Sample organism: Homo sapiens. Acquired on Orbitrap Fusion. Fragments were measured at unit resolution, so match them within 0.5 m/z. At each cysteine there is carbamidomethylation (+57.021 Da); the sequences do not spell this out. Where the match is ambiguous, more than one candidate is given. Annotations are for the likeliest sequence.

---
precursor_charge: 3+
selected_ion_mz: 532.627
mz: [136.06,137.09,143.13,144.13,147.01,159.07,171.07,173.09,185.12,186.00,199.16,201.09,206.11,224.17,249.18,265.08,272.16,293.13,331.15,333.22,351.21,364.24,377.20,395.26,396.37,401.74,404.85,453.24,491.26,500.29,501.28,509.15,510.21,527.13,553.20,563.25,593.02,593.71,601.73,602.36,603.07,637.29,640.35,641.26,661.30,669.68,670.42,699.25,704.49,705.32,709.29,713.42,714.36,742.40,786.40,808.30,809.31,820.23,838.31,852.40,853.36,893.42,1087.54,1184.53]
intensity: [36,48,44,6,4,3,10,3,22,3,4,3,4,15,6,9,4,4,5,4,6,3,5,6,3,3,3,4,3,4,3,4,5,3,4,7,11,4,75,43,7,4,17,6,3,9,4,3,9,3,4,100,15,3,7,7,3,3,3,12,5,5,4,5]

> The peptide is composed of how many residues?
Peptide length = 14 residues.

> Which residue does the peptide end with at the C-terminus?
Arginine (R).

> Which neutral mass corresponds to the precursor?
The expression (m/z − 1.00728) × 3 evaluates to 1594.859 Da.

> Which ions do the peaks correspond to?
* 143.13 = a2
* 171.07 = b2
* 185.12 = y1
* 395.26 = y3
* 553.20 = y9^2
* 593.02 = y10-H2O^2 or b11-NH3^2
* 601.73 = y10^2 or b11^2
* 640.35 = y5
* 641.26 = y5 isotope
* 669.68 = y11^2
* 704.49 = y12-H2O^2
* 713.42 = y12^2
* 852.40 = y7
* 853.36 = y7 isotope
* 1087.54 = b10

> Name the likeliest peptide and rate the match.
AVSK(+8)PSR(+10)PDMNPIR(+10)
Confidence in the match: very strong, 99%

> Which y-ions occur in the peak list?
y1, y3, y5, y7, y9, y11 and y12.

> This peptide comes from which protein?
Cap-specific mRNA (nucleoside-2'-O-)-methyltransferase 1 (CMTR1, Q8N1G2), residues 689 to 702.

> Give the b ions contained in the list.
b2 and b10.

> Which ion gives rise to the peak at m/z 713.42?
The ion observed at m/z 713.42 is y12^2. It represents the last 12 residues (SKPSRPDMNPIR), charge 2+.